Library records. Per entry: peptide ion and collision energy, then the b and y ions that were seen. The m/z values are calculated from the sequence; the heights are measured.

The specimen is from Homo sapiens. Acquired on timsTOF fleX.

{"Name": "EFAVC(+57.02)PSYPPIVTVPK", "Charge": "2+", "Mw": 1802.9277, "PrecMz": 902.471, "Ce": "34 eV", "data": [[348.16, 1.000, "b(3)"], [753.49, 0.969, "y(7)"], [444.28, 0.806, "y(4)"], [607.25, 0.704, "b(5)"], [244.17, 0.663, "y(2)"], [850.54, 0.663, "y(8)"], [447.22, 0.582, "b(4)"], [1357.72, 0.531, "y(12)"], [954.40, 0.490, "b(8)"], [1100.64, 0.490, "y(10)"], [1197.69, 0.398, "y(11)"], [1657.83, 0.092, "b(15)"]]}

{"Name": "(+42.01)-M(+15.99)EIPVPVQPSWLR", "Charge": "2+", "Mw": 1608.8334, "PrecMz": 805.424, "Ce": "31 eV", "data": [[432.18, 1.000, "b(3)"], [1178.67, 0.857, "y(10)"], [982.55, 0.388, "y(8)"], [319.10, 0.351, "b(2)"], [658.37, 0.334, "y(5)"], [628.30, 0.275, "b(5)"], [288.20, 0.204, "y(2)"], [529.23, 0.162, "b(4)"], [952.48, 0.140, "b(8)"], [1049.53, 0.128, "b(9)"], [824.42, 0.103, "b(7)"], [561.31, 0.101, "y(4)"], [725.35, 0.098, "b(6)"], [786.43, 0.096, "y(6)"], [1291.75, 0.064, "y(11)"], [1081.62, 0.057, "y(9)"]]}

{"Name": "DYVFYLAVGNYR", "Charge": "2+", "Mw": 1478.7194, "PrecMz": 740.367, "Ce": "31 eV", "data": [[792.44, 1.000, "y(7)"], [688.30, 0.912, "b(5)"], [525.23, 0.758, "b(4)"], [679.35, 0.659, "y(6)"], [509.25, 0.648, "y(4)"], [872.42, 0.483, "b(7)"], [1201.64, 0.483, "y(10)"], [279.10, 0.472, "b(2)"], [955.50, 0.472, "y(8)"], [1102.57, 0.264, "y(9)"], [801.38, 0.099, "b(6)"]]}

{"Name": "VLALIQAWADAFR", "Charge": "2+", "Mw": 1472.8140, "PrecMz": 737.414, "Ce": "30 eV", "data": [[836.40, 1.000, "y(7)"], [765.37, 0.946, "y(6)"], [510.36, 0.805, "b(5)"], [964.46, 0.624, "y(8)"], [579.29, 0.497, "y(5)"], [508.25, 0.416, "y(4)"], [393.22, 0.403, "y(3)"], [709.46, 0.389, "b(7)"], [397.28, 0.356, "b(4)"], [1081.60, 0.315, "b(10)"], [1077.55, 0.309, "y(9)"], [1261.67, 0.295, "y(11)"], [638.42, 0.289, "b(6)"], [895.54, 0.161, "b(8)"], [1190.63, 0.148, "y(10)"]]}